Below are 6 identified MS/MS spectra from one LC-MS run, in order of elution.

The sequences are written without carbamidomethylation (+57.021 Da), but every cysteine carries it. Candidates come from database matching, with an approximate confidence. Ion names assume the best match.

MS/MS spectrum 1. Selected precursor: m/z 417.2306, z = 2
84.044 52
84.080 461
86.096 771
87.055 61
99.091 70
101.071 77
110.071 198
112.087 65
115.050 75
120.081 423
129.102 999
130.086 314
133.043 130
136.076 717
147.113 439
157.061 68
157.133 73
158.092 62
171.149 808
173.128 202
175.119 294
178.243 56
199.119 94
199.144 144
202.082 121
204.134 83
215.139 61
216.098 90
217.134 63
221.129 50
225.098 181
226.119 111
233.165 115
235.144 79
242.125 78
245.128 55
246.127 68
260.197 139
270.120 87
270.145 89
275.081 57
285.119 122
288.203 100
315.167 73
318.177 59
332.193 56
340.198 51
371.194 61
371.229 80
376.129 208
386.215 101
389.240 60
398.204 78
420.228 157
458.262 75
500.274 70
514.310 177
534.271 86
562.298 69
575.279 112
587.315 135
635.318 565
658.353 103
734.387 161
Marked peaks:
84.080	Imm-K-NH3
86.096	Imm-L/I
87.055	Imm-N
129.102	y1-H2O
130.086	y1-NH3
133.043	Imm-C(cam)
147.113	y1
171.149	a2
199.144	b2
260.197	y2
315.167	internal VTN
376.129	internal TNC
420.228	y3
534.271	y4
635.318	y5
734.387	y6
Likeliest peptide: VVTNCLK
ID confidence: 0.99
Also possible: none
Intensity explained: 50%
Bonds covered: 6 of 6

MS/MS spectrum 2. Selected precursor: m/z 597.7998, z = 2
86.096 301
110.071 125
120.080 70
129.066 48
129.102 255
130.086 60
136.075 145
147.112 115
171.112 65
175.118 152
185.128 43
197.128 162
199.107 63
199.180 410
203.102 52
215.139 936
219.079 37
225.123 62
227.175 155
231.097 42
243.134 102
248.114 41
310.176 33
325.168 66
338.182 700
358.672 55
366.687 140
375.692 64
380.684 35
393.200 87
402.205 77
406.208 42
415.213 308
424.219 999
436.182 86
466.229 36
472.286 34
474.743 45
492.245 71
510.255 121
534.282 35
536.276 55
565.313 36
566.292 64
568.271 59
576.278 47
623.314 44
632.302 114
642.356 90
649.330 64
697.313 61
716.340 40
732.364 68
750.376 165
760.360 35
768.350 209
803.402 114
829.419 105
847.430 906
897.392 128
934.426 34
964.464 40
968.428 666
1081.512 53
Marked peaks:
86.096	Imm-L/I
136.075	Imm-Y
175.118	y1
199.180	a2
227.175	b2
568.271	y4
697.313	y5
768.350	y6
897.392	y7
968.428	y8
1081.512	y9
Likeliest peptide: IIAEAETYER
ID confidence: 0.90
Also possible: none
Intensity explained: 24%
Bonds covered: 7 of 9

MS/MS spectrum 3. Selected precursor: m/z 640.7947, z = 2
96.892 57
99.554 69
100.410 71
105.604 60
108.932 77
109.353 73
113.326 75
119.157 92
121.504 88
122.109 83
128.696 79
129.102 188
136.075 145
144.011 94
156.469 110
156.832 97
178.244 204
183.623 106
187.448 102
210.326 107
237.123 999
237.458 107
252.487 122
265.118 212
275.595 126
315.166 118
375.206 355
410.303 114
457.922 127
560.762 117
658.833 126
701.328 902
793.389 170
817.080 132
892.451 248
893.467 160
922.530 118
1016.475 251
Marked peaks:
129.102	y1-H2O
136.075	Imm-Y
237.123	a2
265.118	b2
375.206	y3
701.328	y6
1016.475	y9
Likeliest peptide: TYESVPNDPMK
ID confidence: 0.90
Also possible: none
Intensity explained: 47%
Bonds covered: 3 of 10

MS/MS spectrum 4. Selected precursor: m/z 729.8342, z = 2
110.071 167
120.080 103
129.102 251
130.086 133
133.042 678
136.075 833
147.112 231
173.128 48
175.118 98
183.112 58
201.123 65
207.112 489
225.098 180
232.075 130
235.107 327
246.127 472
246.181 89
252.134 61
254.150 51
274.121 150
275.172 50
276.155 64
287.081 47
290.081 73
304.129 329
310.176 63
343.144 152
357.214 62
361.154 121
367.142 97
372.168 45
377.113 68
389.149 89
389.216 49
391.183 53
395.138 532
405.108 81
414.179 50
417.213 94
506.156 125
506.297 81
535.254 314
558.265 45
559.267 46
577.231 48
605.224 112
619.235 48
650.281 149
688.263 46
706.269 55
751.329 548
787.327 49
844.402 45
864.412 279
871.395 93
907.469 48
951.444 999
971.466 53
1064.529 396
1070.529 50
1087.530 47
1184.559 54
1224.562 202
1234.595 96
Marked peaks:
129.102	y1-H2O
130.086	y1-NH3
133.042	Imm-C(cam)
136.075	Imm-Y
147.112	y1
173.128	internal LS-CO
183.112	internal LS-H2O
201.123	internal LS
207.112	a2
232.075	internal AC
235.107	b2
246.127	internal CL-CO
246.181	y2
274.121	internal CL
290.081	internal CE
343.144	internal CLS-H2O
357.214	y3-H2O
361.154	internal CLS
367.142	a3
377.113	internal TDC
389.149	internal CEV
395.138	b3
405.108	internal DCE
506.156	internal TDCE
535.254	y4
650.281	y5
751.329	y6
864.412	y7
951.444	y8
1064.529	y9
1224.562	y10
Likeliest peptide: YACLSITDCEVK
ID confidence: 0.99
Also possible: none
Intensity explained: 77%
Bonds covered: 9 of 11

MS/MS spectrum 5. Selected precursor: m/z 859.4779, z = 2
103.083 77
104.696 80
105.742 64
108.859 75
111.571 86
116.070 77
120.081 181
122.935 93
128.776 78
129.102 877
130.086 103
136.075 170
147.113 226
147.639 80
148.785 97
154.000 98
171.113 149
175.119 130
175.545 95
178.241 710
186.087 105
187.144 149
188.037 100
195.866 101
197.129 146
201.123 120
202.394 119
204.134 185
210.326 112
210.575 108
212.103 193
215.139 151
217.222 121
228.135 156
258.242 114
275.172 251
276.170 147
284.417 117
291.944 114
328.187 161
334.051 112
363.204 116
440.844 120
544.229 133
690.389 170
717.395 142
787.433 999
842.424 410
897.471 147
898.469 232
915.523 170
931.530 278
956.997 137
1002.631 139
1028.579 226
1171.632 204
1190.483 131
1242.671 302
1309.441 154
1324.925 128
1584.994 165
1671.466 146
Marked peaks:
120.081	Imm-F
129.102	y1-H2O
130.086	y1-NH3
147.113	y1
204.134	y2
275.172	y3
276.170	b2
690.389	b6
787.433	y8
897.471	y9-H2O
898.469	y9-NH3
931.530	b8
1028.579	b9
Likeliest peptide: KFTIAELQPNISTAGK
ID confidence: 0.90
Also possible: none
Intensity explained: 36%
Bonds covered: 7 of 15

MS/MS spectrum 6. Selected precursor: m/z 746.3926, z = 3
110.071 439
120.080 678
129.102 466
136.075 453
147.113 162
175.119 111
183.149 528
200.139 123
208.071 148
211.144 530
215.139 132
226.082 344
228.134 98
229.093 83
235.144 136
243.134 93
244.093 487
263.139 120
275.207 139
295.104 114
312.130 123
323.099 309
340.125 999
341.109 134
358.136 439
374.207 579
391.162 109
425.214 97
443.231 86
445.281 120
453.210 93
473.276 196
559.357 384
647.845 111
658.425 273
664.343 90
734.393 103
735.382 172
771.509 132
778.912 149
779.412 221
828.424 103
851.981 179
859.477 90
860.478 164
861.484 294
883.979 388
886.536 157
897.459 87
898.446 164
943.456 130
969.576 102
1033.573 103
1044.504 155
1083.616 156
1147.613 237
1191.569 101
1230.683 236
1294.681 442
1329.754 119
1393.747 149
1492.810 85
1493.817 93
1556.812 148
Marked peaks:
120.080	Imm-F
129.102	y1-H2O
136.075	Imm-Y
147.113	y1
183.149	internal LP-CO
200.139	internal NL-CO
211.144	internal LP
226.082	b2-H2O
228.134	internal NL
229.093	internal NN
235.144	internal YV-CO
244.093	b2
263.139	internal YV
275.207	y2
340.125	b3-H2O
341.109	b3-NH3
358.136	b3
374.207	internal PIY
453.210	b4-H2O
473.276	internal PIYV
559.357	y5
647.845	y11++
658.425	y6
771.509	y7
778.912	y13++
779.412	y13++ 13C
851.981	y15-CH4SO++
883.979	y15++
886.536	y8
969.576	y9-CH4SO
1033.573	y9
1083.616	y10-CH4SO
1147.613	y10
1230.683	y11-CH4SO
1294.681	y11
1329.754	y12-CH4SO
1393.747	y12
1492.810	y13-CH4SO
1493.817	y13-CH4SO 13C
1556.812	y13
Likeliest peptide: ENNLPIYVFNM[Oxidation]DIVGNLKK
ID confidence: 0.99
Also possible: none
Intensity explained: 75%
Bonds covered: 14 of 18

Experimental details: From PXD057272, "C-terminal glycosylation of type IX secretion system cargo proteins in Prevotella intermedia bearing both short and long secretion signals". The biological material was derived from Prevotella intermedia ATCC 25611 = DSM 20706. Enzyme: trypsin. Source instrument: Orbitrap Fusion Lumos.